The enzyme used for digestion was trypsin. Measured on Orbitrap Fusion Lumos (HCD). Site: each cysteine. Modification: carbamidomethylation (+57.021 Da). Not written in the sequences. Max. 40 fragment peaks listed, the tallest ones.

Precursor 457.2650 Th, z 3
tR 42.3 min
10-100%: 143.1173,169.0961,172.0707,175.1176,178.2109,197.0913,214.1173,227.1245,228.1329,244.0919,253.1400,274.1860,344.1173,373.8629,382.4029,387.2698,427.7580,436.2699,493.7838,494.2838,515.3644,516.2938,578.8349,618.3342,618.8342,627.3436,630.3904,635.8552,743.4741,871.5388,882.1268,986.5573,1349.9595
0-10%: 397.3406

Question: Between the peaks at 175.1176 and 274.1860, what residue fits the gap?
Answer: The gap is 99.0684, which matches valine (V), residue mass 99.0684.

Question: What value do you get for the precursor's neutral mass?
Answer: From (m/z − 1.00728) × 3 we get 1368.773 Da.

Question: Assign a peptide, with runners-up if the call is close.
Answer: VNGLDQLDKLVR 99%

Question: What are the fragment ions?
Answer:
- int. NG, 172.07
- y1+, 175.12
- b2-NH3+, 197.09
- b2+, 214.12
- int. DQ, 244.09
- y2+, 274.19
- y3+, 387.27
- y7-NH3++, 427.76
- y7++, 436.27
- y8++, 493.78
- y8++ iso1, 494.28
- y4+, 515.36
- y10++, 578.83
- y11-NH3++, 627.34
- y5+, 630.39
- y11++, 635.86
- y6+, 743.47
- y7+, 871.54
- y8+, 986.56